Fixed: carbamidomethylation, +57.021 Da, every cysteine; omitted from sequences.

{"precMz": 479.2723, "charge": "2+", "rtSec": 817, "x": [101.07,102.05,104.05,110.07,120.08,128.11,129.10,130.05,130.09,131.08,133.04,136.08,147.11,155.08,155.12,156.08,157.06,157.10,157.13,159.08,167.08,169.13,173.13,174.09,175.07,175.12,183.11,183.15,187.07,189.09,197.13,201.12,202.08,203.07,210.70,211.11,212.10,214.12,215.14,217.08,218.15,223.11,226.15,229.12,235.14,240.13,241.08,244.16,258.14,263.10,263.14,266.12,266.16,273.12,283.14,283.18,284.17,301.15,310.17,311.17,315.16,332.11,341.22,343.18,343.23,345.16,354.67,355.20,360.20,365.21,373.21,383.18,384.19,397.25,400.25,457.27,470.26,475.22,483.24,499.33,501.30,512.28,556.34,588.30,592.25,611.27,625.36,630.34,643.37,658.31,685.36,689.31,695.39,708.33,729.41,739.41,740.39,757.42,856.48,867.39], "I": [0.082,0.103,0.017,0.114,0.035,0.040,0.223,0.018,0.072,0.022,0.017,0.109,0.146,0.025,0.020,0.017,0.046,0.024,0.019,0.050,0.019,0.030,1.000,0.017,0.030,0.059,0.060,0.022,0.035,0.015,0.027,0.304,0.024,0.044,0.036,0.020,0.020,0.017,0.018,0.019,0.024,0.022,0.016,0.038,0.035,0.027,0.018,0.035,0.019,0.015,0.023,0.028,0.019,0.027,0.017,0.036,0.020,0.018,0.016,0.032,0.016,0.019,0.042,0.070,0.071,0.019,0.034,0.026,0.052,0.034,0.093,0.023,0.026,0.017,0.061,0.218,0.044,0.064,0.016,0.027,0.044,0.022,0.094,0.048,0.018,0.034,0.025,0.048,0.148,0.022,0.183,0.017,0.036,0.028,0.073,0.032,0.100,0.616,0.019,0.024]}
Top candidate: TVNSVGGPVK, probability 99%
PTMs: none | Formula: C41H72N12O14 | Calculated mass: 956.5291 Da | Mass error: +1.0 ppm | Intensity explained: 57% | Cleavages seen: 8 of 9 | Protein match: Band 4.1-like protein 1 (LOC116288924, A0A6P8HGD4) | Precursor neutral mass: 956.530 Da | Peptide ends: one end was not made by the enzyme | Residues the ladder does not order: P8-V9
Annotation:
| m/z | ion |
|---|---|
| 129.10 | y1-H2O |
| 130.09 | y1-NH3 |
| 147.11 | y1 |
| 155.08 | internal GP |
| 157.10 | internal VG |
| 169.13 | internal PV-CO |
| 173.13 | a2 |
| 174.09 | internal NS-CO |
| 183.11 | b2-H2O |
| 197.13 | internal PV |
| 201.12 | b2 |
| 202.08 | internal NS |
| 212.10 | internal GGP |
| 214.12 | internal VN |
| 283.14 | internal VNS-H2O |
| 301.15 | internal VNS |
| 311.17 | internal VGGP |
| 315.16 | b3 |
| 343.23 | y3 |
| 384.19 | b4-H2O |
| 400.25 | y4 |
| 457.27 | y5 |
| 556.34 | y6 |
| 625.36 | y7-H2O |
| 643.37 | y7 |
| 739.41 | y8-H2O |
| 740.39 | y8-NH3 |
| 757.42 | y8 |
| 856.48 | y9 |

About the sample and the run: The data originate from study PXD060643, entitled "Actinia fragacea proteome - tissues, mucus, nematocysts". Source species: Actinia fragacea. Sample details: extract: SDT buffer protein extract, trypsin digest. Cleaved with trypsin. MS used: Q Exactive HF.